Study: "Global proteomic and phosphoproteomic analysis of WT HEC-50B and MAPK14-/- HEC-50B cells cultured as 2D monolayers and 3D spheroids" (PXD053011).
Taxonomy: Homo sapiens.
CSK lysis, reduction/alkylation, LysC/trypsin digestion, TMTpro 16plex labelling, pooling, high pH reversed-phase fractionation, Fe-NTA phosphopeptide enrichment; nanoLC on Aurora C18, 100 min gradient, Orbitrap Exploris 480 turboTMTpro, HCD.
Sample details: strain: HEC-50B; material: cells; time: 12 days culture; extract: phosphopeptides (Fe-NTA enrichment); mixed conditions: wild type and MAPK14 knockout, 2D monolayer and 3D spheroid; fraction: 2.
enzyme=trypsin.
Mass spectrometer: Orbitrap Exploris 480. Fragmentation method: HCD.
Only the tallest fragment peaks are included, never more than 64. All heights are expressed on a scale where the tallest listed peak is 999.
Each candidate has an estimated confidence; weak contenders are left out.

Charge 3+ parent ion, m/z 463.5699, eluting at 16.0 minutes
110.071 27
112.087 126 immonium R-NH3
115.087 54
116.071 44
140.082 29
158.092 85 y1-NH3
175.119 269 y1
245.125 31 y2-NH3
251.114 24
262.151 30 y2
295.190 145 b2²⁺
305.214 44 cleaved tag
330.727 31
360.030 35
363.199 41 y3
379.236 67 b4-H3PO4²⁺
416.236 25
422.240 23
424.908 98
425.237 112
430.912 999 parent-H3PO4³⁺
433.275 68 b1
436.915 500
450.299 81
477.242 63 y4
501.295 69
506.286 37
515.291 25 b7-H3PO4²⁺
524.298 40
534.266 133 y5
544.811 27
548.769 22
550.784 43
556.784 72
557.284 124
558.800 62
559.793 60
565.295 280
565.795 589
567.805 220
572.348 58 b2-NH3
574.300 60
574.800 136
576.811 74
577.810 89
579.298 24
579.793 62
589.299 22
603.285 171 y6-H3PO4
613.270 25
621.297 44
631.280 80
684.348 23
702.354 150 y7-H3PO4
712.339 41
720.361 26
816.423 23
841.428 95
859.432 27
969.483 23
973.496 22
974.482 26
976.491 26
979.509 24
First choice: [TMTpro]-QRVS[Phospho]GNTSR (firm)
Modifications: a TMTpro tag on the N-terminus and phosphorylation on S4
Calculated monoisotopic mass: 1387.6894 Da
Precursor error: -1.1 ppm
Bonds covered: 7 of 8
Neutral mass: 1387.688 Da
Residues whose order the peaks leave open: V3-S4